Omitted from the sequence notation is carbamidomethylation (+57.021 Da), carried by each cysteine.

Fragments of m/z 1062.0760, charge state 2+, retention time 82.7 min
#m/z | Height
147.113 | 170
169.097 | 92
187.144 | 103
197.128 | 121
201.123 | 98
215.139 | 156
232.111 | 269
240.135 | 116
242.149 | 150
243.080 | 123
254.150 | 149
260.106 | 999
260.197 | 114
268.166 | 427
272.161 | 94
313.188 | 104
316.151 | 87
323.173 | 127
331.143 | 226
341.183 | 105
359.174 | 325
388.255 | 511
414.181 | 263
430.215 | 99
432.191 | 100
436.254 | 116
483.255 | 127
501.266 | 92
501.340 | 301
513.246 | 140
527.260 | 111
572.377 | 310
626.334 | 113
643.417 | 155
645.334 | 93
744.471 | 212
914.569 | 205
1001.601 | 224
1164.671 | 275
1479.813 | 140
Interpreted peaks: y1 147.113, y2 260.197, y4 388.255, y5 501.340, y6 572.377, y7 643.417, y8 744.471, y10 914.569, y11 1001.601, y12 1164.671, y15 1479.813, b2 260.106, b3 359.174, b4 430.215, b5-H2O 513.246, b6-H2O 626.334, a2 232.111, internal TL-CO 187.144, internal TL-H2O 197.128, internal LS 201.123, internal TL 215.139, internal AIG 242.149, internal VAT-H2O 254.150, internal VAT 272.161, internal AAIG 313.188, internal LSD 316.151, internal CVA 331.143, internal CVAT 432.191
Matches:
1) VCVATLSDIYSGITAAIGALK 99%
Monoisotopic mass: 2122.1344 Da; Matched intensity: 77%; Source protein: Citrate synthase 2 (citZ, P39120); Taxon: Bacillus subtilis

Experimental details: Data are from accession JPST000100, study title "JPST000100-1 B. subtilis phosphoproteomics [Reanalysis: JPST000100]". The sample derives from Bacillus subtilis. Sample conditions: extract: phosphopeptide enrichment. Digestion protease: trypsin. The instrument in this experiment was TripleTOF 5600.